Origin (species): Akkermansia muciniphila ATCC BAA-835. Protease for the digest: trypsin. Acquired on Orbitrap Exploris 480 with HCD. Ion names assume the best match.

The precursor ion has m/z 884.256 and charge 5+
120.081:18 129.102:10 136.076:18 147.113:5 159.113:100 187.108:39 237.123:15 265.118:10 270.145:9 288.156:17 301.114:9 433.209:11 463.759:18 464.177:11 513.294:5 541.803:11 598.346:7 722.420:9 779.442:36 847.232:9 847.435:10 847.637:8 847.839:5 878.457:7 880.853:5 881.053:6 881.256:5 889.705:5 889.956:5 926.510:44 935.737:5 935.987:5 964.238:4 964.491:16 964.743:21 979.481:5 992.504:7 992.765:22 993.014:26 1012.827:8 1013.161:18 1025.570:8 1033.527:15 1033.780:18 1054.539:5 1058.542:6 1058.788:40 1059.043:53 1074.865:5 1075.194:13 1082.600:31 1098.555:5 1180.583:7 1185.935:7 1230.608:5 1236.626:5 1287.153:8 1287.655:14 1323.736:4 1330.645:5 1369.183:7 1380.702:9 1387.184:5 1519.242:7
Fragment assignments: 147.11 [y1 +K] | 722.42 [y7] | 779.44 [y8 +G] | 926.51 [y9 +F] | 463.76 [y9++] | 1025.57 [y10 +V] | 513.29 [y10++] | 1082.60 [y11 +G] | 541.80 [y11++] | 598.35 [y12++ +I] | 992.50 [y27+++] | 187.11 [b2 +SV] | 288.16 [b3 +T] | 1074.87 [b28+++] | 129.10 [y1-H2O] | 1058.54 [y20-NH3++] | 270.15 [b3-H2O] | 433.21 [b4-H2O] | 159.11 [a2] | 880.85 [p-NH3^5] | 237.12 [internal TY-CO] | 265.12 [internal TY] | 301.11 [internal GQD] | 464.18 [internal YGQD] | 120.08 [Imm-F] | 136.08 [Imm-Y] | 881.05 [p-NH3^5 isotope] | 881.26 [p-NH3^5 2nd isotope] | 1075.19 [b28+++ isotope]
Assignment: SVTYIDAIHDAQKDLLTEDRDVFLYGQDIGVFGGAFKATK
Posterior probability: 90%
Other contenders: none found
Modifications: none
Formula: C200H306N50O63
Calculated monoisotopic mass: 4416.2278 Da
Bond coverage: 10 of 39
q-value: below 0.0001
Stretches of unproven order: S1-V2, Y4-K13, D14-D28, G34-T39